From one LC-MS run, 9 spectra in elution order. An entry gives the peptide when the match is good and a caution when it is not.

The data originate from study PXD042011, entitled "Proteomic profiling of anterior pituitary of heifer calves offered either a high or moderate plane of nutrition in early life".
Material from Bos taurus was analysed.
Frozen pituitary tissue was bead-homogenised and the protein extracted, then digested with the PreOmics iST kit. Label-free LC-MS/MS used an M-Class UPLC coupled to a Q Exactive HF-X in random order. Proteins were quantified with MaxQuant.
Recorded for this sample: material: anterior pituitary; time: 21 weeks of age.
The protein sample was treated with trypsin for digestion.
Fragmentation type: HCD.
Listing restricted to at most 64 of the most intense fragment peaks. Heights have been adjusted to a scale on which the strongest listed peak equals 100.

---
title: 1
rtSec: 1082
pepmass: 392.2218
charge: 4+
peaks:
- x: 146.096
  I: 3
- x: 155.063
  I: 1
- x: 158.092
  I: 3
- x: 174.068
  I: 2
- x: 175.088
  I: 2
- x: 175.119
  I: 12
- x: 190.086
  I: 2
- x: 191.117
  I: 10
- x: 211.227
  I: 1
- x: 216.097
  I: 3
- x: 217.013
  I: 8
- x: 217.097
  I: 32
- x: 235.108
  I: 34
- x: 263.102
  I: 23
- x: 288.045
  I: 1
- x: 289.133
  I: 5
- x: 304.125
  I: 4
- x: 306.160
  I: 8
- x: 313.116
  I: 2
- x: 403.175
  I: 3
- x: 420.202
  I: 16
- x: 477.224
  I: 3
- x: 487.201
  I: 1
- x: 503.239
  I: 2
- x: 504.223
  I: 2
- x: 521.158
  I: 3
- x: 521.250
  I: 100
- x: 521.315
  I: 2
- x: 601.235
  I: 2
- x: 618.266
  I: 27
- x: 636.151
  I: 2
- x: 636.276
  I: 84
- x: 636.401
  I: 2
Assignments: no ion series assigned
Possible peptides: unassigned

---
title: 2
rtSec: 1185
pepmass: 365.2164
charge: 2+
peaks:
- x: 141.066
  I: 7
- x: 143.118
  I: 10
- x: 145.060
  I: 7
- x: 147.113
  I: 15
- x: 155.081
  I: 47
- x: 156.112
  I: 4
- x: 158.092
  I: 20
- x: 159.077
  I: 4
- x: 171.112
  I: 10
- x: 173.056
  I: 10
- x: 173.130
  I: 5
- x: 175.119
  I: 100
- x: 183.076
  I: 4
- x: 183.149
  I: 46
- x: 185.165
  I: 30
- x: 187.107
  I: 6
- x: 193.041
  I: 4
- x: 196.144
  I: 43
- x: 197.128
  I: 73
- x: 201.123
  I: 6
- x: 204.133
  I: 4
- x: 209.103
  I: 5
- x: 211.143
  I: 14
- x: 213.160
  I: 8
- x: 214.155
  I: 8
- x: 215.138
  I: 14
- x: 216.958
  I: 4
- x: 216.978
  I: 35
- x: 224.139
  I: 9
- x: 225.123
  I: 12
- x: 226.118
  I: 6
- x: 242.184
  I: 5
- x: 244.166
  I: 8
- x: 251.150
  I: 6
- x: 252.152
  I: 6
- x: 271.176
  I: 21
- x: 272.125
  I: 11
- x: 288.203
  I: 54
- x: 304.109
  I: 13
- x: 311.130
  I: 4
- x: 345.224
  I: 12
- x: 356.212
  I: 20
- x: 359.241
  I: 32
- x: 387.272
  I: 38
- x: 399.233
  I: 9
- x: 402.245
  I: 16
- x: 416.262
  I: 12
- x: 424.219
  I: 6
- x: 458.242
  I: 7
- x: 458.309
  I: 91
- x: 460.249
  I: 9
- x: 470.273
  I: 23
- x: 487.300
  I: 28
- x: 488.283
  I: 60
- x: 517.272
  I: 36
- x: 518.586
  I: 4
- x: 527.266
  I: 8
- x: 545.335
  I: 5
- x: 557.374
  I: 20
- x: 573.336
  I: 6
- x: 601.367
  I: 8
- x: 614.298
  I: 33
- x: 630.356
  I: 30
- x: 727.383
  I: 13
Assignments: y1 = 175.119 | y2 = 288.203 | y3 = 387.272 | y4 = 458.309 | y5 = 557.374 | b2 = 173.056 | b3 = 272.125 | y1-NH3 = 158.092 | y2-NH3 = 271.176 | b5-H2O = 424.219 | a2 = 145.060 | precursor-H2O++ = 356.212
Possible peptides: {"GDVAVIR": 0.70}

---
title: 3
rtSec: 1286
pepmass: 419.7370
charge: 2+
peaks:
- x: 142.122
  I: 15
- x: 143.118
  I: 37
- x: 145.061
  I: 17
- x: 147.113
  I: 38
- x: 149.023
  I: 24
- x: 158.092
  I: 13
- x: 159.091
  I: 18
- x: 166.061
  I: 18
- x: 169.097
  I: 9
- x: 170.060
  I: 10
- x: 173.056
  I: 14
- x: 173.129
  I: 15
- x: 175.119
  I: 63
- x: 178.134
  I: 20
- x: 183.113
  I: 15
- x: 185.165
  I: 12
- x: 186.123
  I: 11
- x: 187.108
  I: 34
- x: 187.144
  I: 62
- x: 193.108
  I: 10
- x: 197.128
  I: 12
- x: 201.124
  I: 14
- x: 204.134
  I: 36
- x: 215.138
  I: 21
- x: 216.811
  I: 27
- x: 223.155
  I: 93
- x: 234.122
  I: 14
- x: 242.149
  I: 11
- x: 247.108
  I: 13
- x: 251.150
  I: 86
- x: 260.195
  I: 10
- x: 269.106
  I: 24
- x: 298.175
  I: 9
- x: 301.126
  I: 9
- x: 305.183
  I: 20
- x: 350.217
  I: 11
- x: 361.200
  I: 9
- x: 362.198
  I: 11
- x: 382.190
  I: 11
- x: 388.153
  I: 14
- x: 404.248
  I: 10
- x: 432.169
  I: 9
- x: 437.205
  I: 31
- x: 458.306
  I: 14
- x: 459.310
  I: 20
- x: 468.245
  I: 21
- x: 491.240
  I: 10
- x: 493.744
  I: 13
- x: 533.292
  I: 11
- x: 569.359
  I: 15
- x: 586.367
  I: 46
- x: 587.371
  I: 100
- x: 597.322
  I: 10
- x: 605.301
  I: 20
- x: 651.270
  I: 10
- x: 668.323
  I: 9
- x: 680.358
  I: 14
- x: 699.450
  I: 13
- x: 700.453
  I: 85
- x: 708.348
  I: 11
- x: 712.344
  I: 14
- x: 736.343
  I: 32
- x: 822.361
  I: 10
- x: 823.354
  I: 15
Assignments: no ion series assigned
Possible peptides: none found

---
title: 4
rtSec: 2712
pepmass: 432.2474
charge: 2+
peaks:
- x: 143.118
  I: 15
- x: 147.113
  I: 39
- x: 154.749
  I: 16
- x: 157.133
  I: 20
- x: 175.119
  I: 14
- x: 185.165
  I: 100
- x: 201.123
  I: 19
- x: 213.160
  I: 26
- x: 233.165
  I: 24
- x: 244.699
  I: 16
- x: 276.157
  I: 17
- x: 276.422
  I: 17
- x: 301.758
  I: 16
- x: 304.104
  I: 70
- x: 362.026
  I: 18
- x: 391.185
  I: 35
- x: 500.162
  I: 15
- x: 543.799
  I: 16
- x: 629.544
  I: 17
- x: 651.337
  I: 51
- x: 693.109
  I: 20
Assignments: y1 = 147.113 | y2 = 276.157 | y3 = 391.185 | y5 = 651.337 | b2 = 213.160 | a2 = 185.165
Possible peptides: {"LVFIDEK": 0.55}

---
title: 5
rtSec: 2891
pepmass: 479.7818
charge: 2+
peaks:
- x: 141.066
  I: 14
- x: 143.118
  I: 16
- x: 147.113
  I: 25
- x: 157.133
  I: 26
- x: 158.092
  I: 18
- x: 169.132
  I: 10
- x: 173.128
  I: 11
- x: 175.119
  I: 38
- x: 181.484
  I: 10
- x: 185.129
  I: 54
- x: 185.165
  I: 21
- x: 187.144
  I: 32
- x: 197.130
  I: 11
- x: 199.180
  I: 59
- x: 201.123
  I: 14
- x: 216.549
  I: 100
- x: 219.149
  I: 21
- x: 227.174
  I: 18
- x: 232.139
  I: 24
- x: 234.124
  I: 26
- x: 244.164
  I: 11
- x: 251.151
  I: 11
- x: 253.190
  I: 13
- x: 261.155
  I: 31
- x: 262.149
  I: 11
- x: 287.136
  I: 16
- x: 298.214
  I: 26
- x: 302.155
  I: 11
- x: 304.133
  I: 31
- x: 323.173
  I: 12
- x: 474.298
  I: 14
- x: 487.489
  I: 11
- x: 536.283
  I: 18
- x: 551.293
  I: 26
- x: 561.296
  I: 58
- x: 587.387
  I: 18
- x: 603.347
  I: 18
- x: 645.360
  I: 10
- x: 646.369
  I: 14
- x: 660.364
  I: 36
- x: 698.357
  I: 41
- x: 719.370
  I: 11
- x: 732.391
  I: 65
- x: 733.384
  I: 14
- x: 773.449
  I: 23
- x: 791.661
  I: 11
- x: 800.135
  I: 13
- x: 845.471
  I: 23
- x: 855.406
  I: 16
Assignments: y1 = 175.119 | y2 = 262.149 | y4 = 474.298 | y5 = 603.347 | y6 = 732.391 | y7 = 845.471 | b2 = 227.174 | y1-NH3 = 158.092 | a2 = 199.180
Possible peptides: {"LLEELVSR": 0.90}
Calculated monoisotopic mass: 957.5495 Da | Precursor error: -0.5 ppm | Backbone bonds with an ion: 6 of 7 | Source protein: TBC1 domain family member 22A (TBC1D22A, A0A3Q1M7I1) | Order taken from the database: L5-V6
Probably co-isolated: IALVITDGR [z=2] - b2 = 185.129 | y2 = 232.139 | b3 = 298.214 | y5 = 561.296 | y6 = 660.364 | y7 = 773.449

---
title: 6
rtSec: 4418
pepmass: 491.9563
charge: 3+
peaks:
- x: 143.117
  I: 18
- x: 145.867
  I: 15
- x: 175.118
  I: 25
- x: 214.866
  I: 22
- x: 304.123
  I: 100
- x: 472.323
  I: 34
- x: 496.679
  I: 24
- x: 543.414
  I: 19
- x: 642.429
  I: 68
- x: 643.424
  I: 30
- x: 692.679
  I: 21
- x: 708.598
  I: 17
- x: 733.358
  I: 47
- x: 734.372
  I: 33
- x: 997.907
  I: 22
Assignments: y1 = 175.118 | y4 = 472.323 | y6 = 642.429 | b7 = 733.358
Possible peptides: {"YRAGLGDVGLALLR": 0.90}
Calculated monoisotopic mass: 1472.8463 Da | Precursor error: +0.5 ppm | Backbone bonds with an ion: 4 of 13 | Source protein: Iron-sulfur cluster assembly factor IBA57, mitochondrial (IBA57, E1BC94) | Order taken from the database: Y1-D7, G9-L10, A11-L13

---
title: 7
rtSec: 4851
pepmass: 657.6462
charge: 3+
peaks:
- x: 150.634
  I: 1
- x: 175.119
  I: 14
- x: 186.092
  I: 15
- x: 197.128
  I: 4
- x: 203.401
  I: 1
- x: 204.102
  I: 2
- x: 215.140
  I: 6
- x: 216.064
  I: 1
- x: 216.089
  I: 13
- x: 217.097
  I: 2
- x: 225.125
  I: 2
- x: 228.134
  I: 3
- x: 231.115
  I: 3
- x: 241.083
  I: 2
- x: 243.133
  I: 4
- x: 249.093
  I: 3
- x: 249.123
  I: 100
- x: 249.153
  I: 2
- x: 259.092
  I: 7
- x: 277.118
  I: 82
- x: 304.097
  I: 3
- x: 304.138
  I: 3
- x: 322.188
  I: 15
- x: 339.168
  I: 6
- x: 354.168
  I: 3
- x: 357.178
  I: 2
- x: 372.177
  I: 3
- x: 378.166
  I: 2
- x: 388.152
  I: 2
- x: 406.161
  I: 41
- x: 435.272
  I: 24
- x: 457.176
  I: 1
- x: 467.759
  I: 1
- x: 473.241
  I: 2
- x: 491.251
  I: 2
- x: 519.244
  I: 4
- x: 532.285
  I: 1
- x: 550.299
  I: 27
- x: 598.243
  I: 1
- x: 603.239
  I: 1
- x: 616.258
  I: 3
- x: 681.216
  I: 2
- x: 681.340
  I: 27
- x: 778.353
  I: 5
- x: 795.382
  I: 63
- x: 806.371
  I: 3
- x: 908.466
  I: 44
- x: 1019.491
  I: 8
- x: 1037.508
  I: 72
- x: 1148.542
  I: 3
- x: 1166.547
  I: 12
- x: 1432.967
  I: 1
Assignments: no ion series assigned
Possible peptides: none found
Some peaks fit a peptide that may have been co-isolated: FEELNMDLFR [z=2] - y1 = 175.119 | b2 = 277.118 | y2 = 322.188 | b3 = 406.161 | y3 = 435.272 | b4 = 519.244 | y4 = 550.299 | y5 = 681.340 | y6 = 795.382 | y7 = 908.466 | y8 = 1037.508 | y9 = 1166.547

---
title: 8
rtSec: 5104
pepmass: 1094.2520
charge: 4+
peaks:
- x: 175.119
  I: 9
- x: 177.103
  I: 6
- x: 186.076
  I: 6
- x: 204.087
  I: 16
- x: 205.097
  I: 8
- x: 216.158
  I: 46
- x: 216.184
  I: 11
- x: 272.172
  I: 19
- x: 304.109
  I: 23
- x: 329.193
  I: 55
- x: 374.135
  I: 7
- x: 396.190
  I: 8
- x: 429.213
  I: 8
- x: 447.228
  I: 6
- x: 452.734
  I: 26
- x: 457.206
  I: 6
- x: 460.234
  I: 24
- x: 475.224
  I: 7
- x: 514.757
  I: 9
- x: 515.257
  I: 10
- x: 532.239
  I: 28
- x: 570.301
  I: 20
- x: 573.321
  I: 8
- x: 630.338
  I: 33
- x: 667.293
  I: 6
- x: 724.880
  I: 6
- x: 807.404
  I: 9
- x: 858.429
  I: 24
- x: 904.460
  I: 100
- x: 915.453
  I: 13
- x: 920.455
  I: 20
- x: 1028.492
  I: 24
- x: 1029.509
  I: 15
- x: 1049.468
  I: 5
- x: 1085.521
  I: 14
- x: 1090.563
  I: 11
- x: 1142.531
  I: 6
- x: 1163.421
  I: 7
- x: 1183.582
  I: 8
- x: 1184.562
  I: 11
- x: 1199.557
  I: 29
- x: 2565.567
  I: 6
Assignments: no ion series assigned
Possible peptides: unidentified

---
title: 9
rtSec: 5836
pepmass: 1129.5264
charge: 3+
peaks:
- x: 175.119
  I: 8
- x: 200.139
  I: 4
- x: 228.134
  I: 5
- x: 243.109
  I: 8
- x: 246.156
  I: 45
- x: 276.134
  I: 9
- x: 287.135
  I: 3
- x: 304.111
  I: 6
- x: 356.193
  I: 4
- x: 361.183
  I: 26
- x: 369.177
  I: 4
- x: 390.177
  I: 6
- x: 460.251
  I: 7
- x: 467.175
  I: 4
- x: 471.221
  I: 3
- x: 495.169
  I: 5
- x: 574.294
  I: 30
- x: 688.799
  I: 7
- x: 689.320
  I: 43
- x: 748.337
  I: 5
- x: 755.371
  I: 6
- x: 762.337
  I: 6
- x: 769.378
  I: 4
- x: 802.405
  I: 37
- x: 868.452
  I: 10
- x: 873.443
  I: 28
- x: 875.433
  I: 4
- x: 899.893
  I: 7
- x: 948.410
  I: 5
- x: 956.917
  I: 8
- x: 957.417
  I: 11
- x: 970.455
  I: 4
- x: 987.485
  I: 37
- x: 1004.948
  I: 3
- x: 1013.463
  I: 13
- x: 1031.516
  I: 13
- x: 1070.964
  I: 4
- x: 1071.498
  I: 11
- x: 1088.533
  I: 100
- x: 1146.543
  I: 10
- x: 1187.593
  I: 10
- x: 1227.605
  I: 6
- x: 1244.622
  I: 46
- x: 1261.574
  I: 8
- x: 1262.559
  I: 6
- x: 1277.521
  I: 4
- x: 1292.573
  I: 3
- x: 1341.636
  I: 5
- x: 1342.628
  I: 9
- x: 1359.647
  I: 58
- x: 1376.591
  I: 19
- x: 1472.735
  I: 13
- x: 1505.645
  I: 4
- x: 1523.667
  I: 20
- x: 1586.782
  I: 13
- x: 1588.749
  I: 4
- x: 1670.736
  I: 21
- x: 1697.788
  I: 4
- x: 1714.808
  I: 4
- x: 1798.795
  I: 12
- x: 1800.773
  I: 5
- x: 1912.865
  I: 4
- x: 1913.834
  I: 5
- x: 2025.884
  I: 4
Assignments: no ion series assigned
Possible peptides: unassigned